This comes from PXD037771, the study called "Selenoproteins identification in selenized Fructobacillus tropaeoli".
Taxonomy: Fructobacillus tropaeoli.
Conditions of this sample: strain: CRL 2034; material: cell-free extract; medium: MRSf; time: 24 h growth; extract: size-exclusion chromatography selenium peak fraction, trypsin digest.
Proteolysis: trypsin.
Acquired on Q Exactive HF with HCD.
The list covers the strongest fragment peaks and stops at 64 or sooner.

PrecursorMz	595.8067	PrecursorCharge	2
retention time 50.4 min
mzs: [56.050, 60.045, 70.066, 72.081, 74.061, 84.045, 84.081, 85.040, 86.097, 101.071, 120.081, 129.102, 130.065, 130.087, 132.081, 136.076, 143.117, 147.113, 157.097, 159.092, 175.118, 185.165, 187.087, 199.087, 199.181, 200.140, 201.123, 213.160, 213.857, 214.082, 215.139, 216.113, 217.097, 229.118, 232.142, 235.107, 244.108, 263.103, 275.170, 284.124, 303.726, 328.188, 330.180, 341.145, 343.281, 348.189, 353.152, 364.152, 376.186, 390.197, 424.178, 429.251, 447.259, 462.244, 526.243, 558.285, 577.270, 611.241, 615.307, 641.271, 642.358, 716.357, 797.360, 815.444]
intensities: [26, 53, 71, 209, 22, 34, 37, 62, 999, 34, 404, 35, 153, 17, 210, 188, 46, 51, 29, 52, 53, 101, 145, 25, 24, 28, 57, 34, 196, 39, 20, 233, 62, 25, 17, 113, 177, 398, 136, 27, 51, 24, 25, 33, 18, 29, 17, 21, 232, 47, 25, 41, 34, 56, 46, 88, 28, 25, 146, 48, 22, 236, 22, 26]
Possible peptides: {"FDLVTGPADGAK": "almost certain"}
Molecular formula: C53H83N13O18 | Backbone bonds with an ion: 8 of 11 | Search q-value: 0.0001 | Source protein: GTP-binding protein YqeH (FTRO_0060290, A0A3F3HGW9) | Location: 293-304 | Protein's organism: Fructobacillus tropaeoli | Precursor neutral mass: 1189.599 Da | Order taken from the database: F1-D2, P7-A8, G10-A11
Ion assignments: 70.066 is imm. P | 72.081 is imm. V | 74.061 is imm. T | 84.081 is imm. K-NH3 | 86.097 is imm. L/I | 120.081 is imm. F | 129.102 is y1-H2O | 130.087 is y1-NH3 | 147.113 is y1 | 185.165 is internal-LV-CO | 200.140 is y2-H2O | 201.123 is y2-NH3 | 213.160 is internal-LV | 229.118 is internal-DL | 235.107 is a2 | 263.103 is b2 | 275.170 is y3 | 284.124 is internal-PAD | 328.188 is internal-DLV | 341.145 is internal-GPAD | 348.189 is a3 | 376.186 is b3 | 390.197 is y4 | 558.285 is y6 | 615.307 is y7 | 716.357 is y8